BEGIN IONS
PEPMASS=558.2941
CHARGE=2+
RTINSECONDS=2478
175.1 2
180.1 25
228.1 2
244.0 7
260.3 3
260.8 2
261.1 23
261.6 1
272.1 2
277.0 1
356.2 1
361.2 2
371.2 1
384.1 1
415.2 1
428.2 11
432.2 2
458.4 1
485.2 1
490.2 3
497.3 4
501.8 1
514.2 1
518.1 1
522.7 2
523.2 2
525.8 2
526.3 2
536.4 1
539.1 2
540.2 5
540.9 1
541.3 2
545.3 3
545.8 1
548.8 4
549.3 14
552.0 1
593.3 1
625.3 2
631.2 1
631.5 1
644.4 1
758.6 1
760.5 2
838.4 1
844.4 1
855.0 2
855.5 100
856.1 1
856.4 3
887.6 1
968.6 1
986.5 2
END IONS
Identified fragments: 175.1 y1+, 545.3 y5+, 855.5 y9+, 428.2 y9++, 261.1 b2+, 244.0 b2-NH3+, 549.3 precursor-H2O++
Proposed peptides:
1) IM(+15.99)PGGVSSPVR 98%
Modifications: oxidation on M2 | Formula: C47H82N14O15S | Mass error: -6.1 ppm | Bond coverage: 3 of 10 | Protein: glutamate-1-semialdehyde 2,1-aminomutase (AB1Y20_012004, A0AB34IPD1) | Position in protein: 49-59 | Neutral mass: 1114.574 Da

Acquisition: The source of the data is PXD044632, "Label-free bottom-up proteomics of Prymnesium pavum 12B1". The sample comes from Prymnesium parvum. Sample details: strain: 12B1; material: lyophilized cell pellet; extract: tryptic peptides (urea/SDS lysate). Enzyme: trypsin. Spectra from Orbitrap Fusion, fragmentation method CID. Expect fragment mass errors of up to 0.5 m/z.